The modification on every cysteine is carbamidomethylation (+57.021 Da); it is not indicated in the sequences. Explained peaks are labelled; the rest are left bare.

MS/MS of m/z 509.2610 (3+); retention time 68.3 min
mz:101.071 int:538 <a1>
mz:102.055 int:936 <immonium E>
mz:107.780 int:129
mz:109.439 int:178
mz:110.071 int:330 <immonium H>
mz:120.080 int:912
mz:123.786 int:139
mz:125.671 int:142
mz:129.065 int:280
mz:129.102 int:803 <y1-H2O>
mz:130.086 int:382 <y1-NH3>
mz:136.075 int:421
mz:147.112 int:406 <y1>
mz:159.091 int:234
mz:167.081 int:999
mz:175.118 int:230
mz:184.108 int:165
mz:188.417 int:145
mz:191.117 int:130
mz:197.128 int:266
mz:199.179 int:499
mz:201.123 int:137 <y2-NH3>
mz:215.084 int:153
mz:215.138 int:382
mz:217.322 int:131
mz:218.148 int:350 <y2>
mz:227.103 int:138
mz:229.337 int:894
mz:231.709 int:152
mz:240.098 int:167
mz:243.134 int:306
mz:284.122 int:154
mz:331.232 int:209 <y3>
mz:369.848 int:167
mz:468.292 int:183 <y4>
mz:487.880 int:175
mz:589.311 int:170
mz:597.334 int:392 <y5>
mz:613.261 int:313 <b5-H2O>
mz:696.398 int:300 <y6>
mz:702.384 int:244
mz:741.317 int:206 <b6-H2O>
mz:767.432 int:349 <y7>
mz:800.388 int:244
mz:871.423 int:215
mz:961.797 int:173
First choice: QMELEQAVEHIAK
ID confidence: 99%
Precursor error: +0.4 ppm | Share of listed intensity explained: 40% | Backbone bonds with an ion: 7 of 12 | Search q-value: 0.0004 | Protein: Msx2-interacting protein (SPEN, Q96T58) | Organism: Homo sapiens | Neutral mass: 1524.761 Da | Order not shown by the fragments: Q1-Q6

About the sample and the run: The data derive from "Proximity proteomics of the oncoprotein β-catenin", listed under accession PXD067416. The sample under study is from Homo sapiens. Conditions of this sample: strain: HEK293T; material: cells, streptavidin pull-down of biotinylated proteins; treatment: biotin; dose: 500 µM biotin; time: 0.5 h biotin labelling; medium: DMEM with 10% fetal bovine serum. Digestion was done with trypsin. Which instrument and fragmentation? LTQ Orbitrap Velos and HCD.